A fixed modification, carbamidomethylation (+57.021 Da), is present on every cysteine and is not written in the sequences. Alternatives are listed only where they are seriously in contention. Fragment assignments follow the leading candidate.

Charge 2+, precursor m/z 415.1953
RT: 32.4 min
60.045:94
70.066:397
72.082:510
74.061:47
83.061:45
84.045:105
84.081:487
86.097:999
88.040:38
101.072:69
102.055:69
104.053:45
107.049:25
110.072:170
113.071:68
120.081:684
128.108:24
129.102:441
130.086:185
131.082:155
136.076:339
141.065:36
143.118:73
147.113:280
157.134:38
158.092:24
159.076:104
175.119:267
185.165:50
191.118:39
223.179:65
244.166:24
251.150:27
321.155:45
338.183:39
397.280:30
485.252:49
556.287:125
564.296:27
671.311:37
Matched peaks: y1+ +R = 175.119; y2+ +Y = 338.183; y3+ +F = 485.252; y4+ +A = 556.287; y5+ +D = 671.311; b2+ +AS = 159.076; y1-NH3+ = 158.092; y2-NH3+ = 321.155; b2-H2O+ = 141.065; a2+ = 131.082; immonium S = 60.045; immonium D = 88.040; immonium F = 120.081; immonium Y = 136.076
Ranking: {"ASDAFYR": "firm"}
Elemental formula: C37H52N10O12; Cleavages seen: 5 of 6; Species: Arabidopsis thaliana; Precursor neutral mass: 828.376 Da; Residues the ladder does not order: A1-S2

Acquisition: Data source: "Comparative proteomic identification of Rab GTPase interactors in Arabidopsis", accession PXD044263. Organism(s): Arabidopsis thaliana. Sample details: strain: Col-0; material: roots; treatment: naphthyl acetic acid; dose: 5 µM; time: 3 days after treatment (17 days growth); medium: 0.3x Murashige and Skoog, 1% sucrose, liquid; extract: anti-GFP co-immunoprecipitation of crosslinked microsomes. The peptides come from proteins digested with trypsin. Instrument = Q Exactive.